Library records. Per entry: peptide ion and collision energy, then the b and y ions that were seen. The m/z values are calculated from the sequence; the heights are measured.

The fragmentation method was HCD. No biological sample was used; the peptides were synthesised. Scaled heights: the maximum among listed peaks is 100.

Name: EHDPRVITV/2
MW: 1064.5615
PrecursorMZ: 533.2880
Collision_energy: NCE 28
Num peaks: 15
110.071 3 immonium H
118.086 7 y1
219.134 26 y2
267.109 34 b2
367.683 2 b6++
382.136 26 b3
424.225 9 b7++
468.767 27 y8++
474.749 13 b8++
587.388 2 y5
684.440 100 y6
734.358 2 b6
799.467 21 y7
847.442 7 b7
948.490 3 b8

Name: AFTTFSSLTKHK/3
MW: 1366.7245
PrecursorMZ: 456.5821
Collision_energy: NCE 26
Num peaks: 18
147.113 4 y1
219.113 20 b2
284.172 7 y2
320.160 3 b3
357.219 1 y6++
400.735 3 y7++
412.267 2 y3
474.269 18 y8++
513.314 6 y4
524.793 21 y9++
575.317 100 y10++
611.317 3 b11++
626.398 3 y5
648.851 11 y11++
713.430 5 y6
800.462 12 y7
947.531 9 y8
1048.579 1 y9

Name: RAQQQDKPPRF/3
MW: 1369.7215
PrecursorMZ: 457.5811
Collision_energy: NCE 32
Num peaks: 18
166.086 1 y1
178.606 1 b3++
228.146 10 b2
242.635 5 b4++
258.650 14 y4++
322.187 4 y2
322.698 4 y5++
356.204 22 b3
419.240 19 y3
476.752 2 b8++
484.263 25 b4
516.293 100 y4
612.321 12 b5
644.388 15 y5
727.348 26 b6
759.415 9 y6
855.443 4 b7
887.473 2 y7

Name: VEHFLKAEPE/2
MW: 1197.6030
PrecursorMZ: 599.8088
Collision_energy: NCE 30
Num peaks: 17
148.060 21 y1
229.118 6 b2
245.113 100 y2
366.177 23 b3
374.156 3 y3
485.753 59 y8++
513.246 9 b4
526.282 7 b9++
550.275 12 y9++
573.288 6 y5
626.330 10 b5
686.372 7 y6
754.425 4 b6
825.462 8 b7
833.440 15 y7
954.504 26 b8
970.499 5 y8

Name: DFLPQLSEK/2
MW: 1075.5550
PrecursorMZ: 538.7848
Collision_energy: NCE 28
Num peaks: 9
263.103 57 b2
351.195 16 y6++
363.187 3 y3
376.187 7 b3
407.737 10 y7++
476.271 3 y4
604.330 2 y5
701.383 100 y6
814.467 18 y7

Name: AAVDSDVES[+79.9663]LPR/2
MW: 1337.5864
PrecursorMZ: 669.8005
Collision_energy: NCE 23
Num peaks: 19
143.081 30 b2
175.119 13 y1
242.150 49 b3
272.172 63 y2
357.177 47 b4
385.256 13 y3
444.209 17 b5
552.254 36 y4
559.236 29 b6
598.763 84 y10++
634.282 19 y11++
658.304 26 b7
681.297 39 y5
780.365 21 y6
787.347 14 b8
895.392 42 y7
982.424 63 y8
1097.451 100 y9
1196.520 12 y10